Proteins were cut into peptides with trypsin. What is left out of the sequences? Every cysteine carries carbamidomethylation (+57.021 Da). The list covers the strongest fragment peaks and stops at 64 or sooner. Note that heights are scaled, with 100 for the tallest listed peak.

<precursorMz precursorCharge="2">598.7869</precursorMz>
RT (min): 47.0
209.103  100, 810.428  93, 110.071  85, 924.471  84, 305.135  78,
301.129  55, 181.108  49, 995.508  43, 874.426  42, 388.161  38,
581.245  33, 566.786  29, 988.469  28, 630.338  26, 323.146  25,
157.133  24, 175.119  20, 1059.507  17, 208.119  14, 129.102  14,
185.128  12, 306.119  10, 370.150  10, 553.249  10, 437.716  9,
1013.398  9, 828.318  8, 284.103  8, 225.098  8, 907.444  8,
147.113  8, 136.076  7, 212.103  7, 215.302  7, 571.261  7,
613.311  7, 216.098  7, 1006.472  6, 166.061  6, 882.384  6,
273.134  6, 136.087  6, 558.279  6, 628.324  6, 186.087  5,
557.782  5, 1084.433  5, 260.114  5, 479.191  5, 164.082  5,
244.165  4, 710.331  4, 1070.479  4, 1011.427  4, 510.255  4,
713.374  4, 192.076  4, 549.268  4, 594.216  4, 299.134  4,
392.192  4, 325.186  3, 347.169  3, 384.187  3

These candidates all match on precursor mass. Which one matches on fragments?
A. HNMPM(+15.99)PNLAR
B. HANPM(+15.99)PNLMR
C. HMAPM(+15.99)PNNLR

Which one? B, HANPM(+15.99)PNLMR.

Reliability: 0.98
Labelled peaks: y(1) (175.12), y(5) (630.34), y(7) (874.43), y(7)²⁺ (437.72), y(8) (988.47), y(9) (1059.51), b(2) (209.10), b(3) (323.15), y(5)-NH3 (613.31), y(6)-CH4SO (713.37), y(7)-CH4SO (810.43), y(8)-CH4SO (924.47), y(9)-CH4SO (995.51), b(3)-H2O (305.14), b(3)-NH3 (306.12), a(2) (181.11), p-CH4SO²⁺ (566.79), int(AN) (186.09), int(NP) (212.10), int(PNL) (325.19), immonium H (110.07)